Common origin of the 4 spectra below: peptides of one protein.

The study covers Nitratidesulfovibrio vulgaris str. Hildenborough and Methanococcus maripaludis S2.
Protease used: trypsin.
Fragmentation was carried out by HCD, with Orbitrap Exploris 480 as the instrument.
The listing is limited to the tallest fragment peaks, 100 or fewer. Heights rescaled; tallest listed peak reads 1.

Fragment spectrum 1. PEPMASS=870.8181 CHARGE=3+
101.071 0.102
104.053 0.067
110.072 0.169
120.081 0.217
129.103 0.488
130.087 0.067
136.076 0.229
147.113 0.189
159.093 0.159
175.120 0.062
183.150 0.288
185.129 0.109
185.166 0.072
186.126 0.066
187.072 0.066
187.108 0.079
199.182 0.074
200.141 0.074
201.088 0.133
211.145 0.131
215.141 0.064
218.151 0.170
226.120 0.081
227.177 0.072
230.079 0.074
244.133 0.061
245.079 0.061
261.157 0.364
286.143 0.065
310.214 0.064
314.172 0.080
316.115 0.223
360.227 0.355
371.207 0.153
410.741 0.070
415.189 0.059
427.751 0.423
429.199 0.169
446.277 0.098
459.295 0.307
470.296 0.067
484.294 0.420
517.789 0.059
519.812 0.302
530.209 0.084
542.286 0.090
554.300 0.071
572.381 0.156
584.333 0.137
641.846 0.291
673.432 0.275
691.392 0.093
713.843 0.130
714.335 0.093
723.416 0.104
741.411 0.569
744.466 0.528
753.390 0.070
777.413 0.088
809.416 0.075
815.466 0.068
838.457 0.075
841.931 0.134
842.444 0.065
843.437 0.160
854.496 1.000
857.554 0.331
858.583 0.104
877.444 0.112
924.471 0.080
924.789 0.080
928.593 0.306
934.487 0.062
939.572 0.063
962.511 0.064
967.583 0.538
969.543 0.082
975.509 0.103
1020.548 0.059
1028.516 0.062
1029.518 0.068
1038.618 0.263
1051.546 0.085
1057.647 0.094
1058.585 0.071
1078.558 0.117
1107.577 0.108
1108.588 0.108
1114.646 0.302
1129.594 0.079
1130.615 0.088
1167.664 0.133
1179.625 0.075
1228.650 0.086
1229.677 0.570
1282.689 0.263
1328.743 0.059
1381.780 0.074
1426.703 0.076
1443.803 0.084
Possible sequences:
#1 M[Oxidation]QRPLVIIAEDVDGEALATLVVNK (near certain, 99%)
Annotated peaks:
m/z 854.496: b_7
m/z 1229.677: y_12
m/z 741.411: b_6
m/z 967.583: b_8
m/z 744.466: y_7
m/z 129.103: y_1-H2O
m/z 427.751: b_7++
m/z 484.294: b_8++
m/z 261.157: y_2
m/z 360.227: y_3
m/z 857.554: y_8
m/z 459.295: y_4
m/z 928.593: y_9
m/z 519.812: b_9++
m/z 1114.646: y_11
m/z 641.846: b_11++
m/z 183.150: internal PL-CO
m/z 673.432: y_6
m/z 1038.618: b_9
m/z 1282.689: b_11
m/z 316.115: internal AED
m/z 147.113: y_1
m/z 429.199: internal IAED
m/z 572.381: y_5
m/z 371.207: b_6++
m/z 584.333: b_10++
m/z 841.931: b_15++
m/z 201.088: internal AE
m/z 1167.664: b_10
m/z 211.145: internal PL
m/z 877.444: b_16++
m/z 185.129: internal IA
m/z 101.071: immonium Q
m/z 691.392: b_12++
m/z 777.413: b_14++
m/z 314.172: internal IAE
m/z 199.182: internal II-CO
m/z 227.177: internal II
m/z 130.087: y_1-NH3
m/z 104.053: immonium M
m/z 187.072: internal GE
m/z 215.141: internal TL
m/z 310.214: internal PLV
m/z 245.079: internal ED
m/z 244.133: y_2-NH3
m/z 1328.743: y_13

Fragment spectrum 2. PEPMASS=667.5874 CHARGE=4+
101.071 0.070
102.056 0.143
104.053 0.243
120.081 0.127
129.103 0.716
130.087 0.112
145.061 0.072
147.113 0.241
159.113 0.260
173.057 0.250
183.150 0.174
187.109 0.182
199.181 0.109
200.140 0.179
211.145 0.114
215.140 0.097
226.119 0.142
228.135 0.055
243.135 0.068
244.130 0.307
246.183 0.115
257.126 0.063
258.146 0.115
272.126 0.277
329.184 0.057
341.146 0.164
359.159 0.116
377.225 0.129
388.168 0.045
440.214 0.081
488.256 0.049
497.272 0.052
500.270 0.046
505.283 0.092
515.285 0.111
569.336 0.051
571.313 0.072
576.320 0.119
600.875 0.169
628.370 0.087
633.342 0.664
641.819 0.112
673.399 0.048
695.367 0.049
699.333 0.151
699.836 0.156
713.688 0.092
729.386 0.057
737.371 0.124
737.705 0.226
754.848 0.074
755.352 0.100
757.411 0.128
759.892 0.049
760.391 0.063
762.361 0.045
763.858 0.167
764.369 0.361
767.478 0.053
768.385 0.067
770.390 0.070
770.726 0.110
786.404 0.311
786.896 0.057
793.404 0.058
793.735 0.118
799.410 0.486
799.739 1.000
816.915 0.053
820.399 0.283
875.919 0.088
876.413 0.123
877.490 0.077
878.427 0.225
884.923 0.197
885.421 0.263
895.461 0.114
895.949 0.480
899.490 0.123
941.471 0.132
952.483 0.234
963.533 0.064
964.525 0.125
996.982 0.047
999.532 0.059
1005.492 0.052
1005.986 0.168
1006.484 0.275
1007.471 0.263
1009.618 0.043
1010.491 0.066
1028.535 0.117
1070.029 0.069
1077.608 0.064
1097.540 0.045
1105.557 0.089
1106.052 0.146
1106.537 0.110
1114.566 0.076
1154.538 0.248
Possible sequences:
#1 DGVSVAKEIELEDKFENMGAQMVK (near certain, 99%)
Annotated peaks:
m/z 799.739: y_21+++ isotope
m/z 129.103: y_1-H2O
m/z 633.342: y_6
m/z 799.410: y_21+++
m/z 786.404: b_8
m/z 244.130: a_3
m/z 820.399: y_14++
m/z 272.126: b_3
m/z 1006.484: y_17++ isotope
m/z 885.421: y_15++ isotope
m/z 1007.471: y_9
m/z 159.113: internal VS-CO
m/z 173.057: b_2
m/z 1154.538: y_10
m/z 104.053: immonium M
m/z 147.113: y_1
m/z 952.483: b_17++
m/z 737.705: y_19+++ isotope
m/z 878.427: y_8
m/z 884.923: y_15++
m/z 187.109: internal VS
m/z 200.140: internal AK
m/z 1005.986: y_17++
m/z 763.858: y_13++
m/z 341.146: b_4-H2O
m/z 699.836: y_12++ isotope
m/z 699.333: y_12++
m/z 1106.052: y_19++ isotope
m/z 102.056: immonium E
m/z 941.471: y_16++
m/z 377.225: y_3
m/z 120.081: immonium F
m/z 737.371: y_19+++
m/z 876.413: y_15-NH3++
m/z 899.490: b_9
m/z 576.320: y_5
m/z 1028.535: b_10
m/z 359.159: b_4
m/z 258.146: internal KE
m/z 246.183: y_2
m/z 895.461: b_16++
m/z 130.087: y_1-NH3
m/z 641.819: y_11++
m/z 770.726: y_20+++ isotope
m/z 755.352: y_13-H2O++ isotope
m/z 215.140: internal EI-CO
m/z 505.283: y_4
m/z 713.688: y_18+++
m/z 1105.557: y_19++
m/z 875.919: y_15-H2O++
m/z 440.214: b_5-H2O
m/z 754.848: y_13-H2O++
m/z 571.313: b_11++
m/z 145.061: a_2
m/z 770.390: y_20+++
m/z 101.071: immonium Q
m/z 1070.029: y_18++
m/z 243.135: internal EI
m/z 768.385: b_8-H2O
m/z 257.126: internal GAQ
m/z 329.184: b_7++
m/z 488.256: y_4-NH3
m/z 996.982: y_17-H2O++
m/z 388.168: internal MGAQ

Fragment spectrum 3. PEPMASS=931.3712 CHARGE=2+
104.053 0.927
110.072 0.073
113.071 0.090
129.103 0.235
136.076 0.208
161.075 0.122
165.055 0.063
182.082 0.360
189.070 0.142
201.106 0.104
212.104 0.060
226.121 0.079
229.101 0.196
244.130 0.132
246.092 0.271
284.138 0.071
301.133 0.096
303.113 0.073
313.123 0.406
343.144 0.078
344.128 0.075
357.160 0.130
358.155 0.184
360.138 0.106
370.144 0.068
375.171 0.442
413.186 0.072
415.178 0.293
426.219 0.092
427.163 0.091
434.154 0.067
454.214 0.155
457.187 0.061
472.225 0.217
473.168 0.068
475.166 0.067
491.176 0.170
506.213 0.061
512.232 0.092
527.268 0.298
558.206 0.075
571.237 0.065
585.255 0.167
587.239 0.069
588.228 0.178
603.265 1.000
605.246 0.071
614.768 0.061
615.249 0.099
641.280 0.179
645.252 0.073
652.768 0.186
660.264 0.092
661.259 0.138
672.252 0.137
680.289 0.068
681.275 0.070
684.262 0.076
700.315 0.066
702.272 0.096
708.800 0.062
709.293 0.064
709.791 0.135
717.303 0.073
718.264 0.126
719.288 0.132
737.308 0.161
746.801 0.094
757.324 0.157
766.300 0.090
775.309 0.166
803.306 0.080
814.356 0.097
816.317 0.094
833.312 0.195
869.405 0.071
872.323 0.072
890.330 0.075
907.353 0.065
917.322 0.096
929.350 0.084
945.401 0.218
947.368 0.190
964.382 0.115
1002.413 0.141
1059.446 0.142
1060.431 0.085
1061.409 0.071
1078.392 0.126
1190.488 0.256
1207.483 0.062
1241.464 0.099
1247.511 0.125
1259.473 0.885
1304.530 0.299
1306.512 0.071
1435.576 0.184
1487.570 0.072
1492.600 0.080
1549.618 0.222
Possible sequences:
#1 KDMPMPGGMGGMGGMGGMY (near certain, 99%)
Annotated peaks:
m/z 603.265: b_5
m/z 104.053: immonium M
m/z 1259.473: y_14
m/z 375.171: b_3
m/z 313.123: y_2
m/z 182.082: y_1
m/z 1304.530: b_14
m/z 246.092: internal GGM
m/z 1190.488: b_12
m/z 1549.618: b_17
m/z 945.401: b_9
m/z 472.225: b_4
m/z 136.076: immonium Y
m/z 229.101: internal MP
m/z 652.768: b_14++
m/z 1435.576: b_15
m/z 585.255: b_5-H2O
m/z 775.309: b_17++
m/z 454.214: b_4-H2O
m/z 189.070: internal GM
m/z 1059.446: b_11
m/z 1002.413: b_10
m/z 672.252: y_7
m/z 244.130: b_2
m/z 357.160: b_3-H2O
m/z 1247.511: b_13
m/z 161.075: internal GM-CO
m/z 201.106: internal MP-CO
m/z 615.249: b_13-H2O++
m/z 814.356: b_8
m/z 746.801: b_16++
m/z 427.163: y_4
m/z 766.300: b_17-H2O++
m/z 1492.600: b_16
m/z 226.121: b_2-H2O
m/z 343.144: internal MPGG
m/z 558.206: y_5
m/z 344.128: internal DMP
m/z 303.113: internal GGMG
m/z 1487.570: y_16
m/z 587.239: b_12-NH3++
m/z 370.144: y_3
m/z 475.166: internal DMPM
m/z 700.315: b_6
m/z 571.237: internal PMPGGM
m/z 709.293: b_15-H2O++
m/z 457.187: internal PGGMGG
m/z 212.104: internal PGG

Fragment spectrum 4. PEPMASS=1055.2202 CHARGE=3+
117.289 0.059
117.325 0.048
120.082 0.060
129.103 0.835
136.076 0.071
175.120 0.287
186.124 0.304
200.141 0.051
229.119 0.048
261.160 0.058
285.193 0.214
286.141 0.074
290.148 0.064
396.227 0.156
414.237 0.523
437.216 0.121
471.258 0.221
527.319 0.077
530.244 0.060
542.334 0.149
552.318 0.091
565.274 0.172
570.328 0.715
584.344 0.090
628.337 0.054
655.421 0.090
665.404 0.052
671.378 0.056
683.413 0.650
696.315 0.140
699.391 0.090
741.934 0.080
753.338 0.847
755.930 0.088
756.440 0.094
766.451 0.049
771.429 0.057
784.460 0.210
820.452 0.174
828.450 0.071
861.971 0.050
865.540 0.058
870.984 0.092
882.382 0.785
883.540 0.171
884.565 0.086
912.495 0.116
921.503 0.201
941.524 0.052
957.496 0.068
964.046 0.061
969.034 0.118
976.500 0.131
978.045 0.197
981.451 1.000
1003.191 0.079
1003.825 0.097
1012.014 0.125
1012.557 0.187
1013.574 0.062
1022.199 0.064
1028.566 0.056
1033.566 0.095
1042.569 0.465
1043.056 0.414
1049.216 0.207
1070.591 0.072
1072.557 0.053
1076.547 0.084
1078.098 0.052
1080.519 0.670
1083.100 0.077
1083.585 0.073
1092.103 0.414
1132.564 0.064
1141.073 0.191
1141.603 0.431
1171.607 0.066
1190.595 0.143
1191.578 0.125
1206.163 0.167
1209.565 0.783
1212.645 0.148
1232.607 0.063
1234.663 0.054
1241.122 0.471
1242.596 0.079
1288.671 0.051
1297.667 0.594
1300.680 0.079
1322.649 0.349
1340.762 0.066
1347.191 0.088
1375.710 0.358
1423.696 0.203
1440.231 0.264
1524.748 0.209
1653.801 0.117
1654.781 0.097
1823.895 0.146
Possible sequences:
#1 VGKEGVITVEEAKGLETTLEVVEGMQFDR (near certain, 99%)
Annotated peaks:
m/z 981.451: y_8
m/z 753.338: y_6
m/z 129.103: a_2
m/z 882.382: y_7
m/z 1209.565: y_10
m/z 570.328: b_6
m/z 1080.519: y_9
m/z 683.413: b_7
m/z 1297.667: y_23++
m/z 414.237: b_4
m/z 1241.122: y_22++
m/z 1042.569: b_20++
m/z 1141.603: b_11
m/z 1092.103: b_21++
m/z 1375.710: y_25++
m/z 1322.649: y_11
m/z 186.124: internal GK
m/z 175.120: y_1
m/z 1440.231: y_26++
m/z 471.258: b_5
m/z 285.193: b_3
m/z 784.460: b_8
m/z 1524.748: y_13
m/z 1049.216: p-H2O+++
m/z 1423.696: y_12
m/z 921.503: b_18++
m/z 978.045: b_19++
m/z 1141.073: y_20++
m/z 820.452: b_16++
m/z 565.274: y_4
m/z 883.540: b_9
m/z 1206.163: b_23++
m/z 396.227: b_4-H2O
m/z 542.334: a_6
m/z 1212.645: b_12
m/z 1823.895: y_16
m/z 1190.595: y_21++
m/z 696.315: y_5
m/z 976.500: y_17++
m/z 1012.014: y_18++
m/z 437.216: y_3
m/z 969.034: b_19-H2O++
m/z 1653.801: y_14
m/z 912.495: b_18-H2O++
m/z 1033.566: b_20-H2O++
m/z 870.984: b_17++
m/z 552.318: b_6-H2O
m/z 655.421: a_7
m/z 699.391: b_14++
m/z 755.930: b_15++
m/z 1347.191: y_24++
m/z 1076.547: y_19++
m/z 1003.191: y_27+++
m/z 1083.100: b_21-H2O++
m/z 286.141: internal EGV
m/z 1083.585: b_21-NH3++
m/z 1340.762: b_13
m/z 290.148: y_2
m/z 1022.199: y_28+++
m/z 1232.607: y_22-NH3++
m/z 120.082: immonium F
m/z 1234.663: b_24++
m/z 665.404: b_7-H2O
m/z 200.141: internal AK
m/z 1288.671: y_23-H2O++
m/z 861.971: b_17-H2O++
m/z 766.451: b_8-H2O
m/z 229.119: internal VE

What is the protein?
Chaperonin GroEL (groEL, Q72AL6, Nitratidesulfovibrio vulgaris).

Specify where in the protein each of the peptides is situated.
DGVSVAKEIELEDKFENMGAQMVK (52-75), VGKEGVITVEEAKGLETTLEVVEGMQFDR (169-197), MQRPLVIIAEDVDGEALATLVVNK (243-266), KDMPMPGGMGGMGGMGGMY (529-547).

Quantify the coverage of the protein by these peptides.
The protein has 547 residues and they cover 96 of them (18%).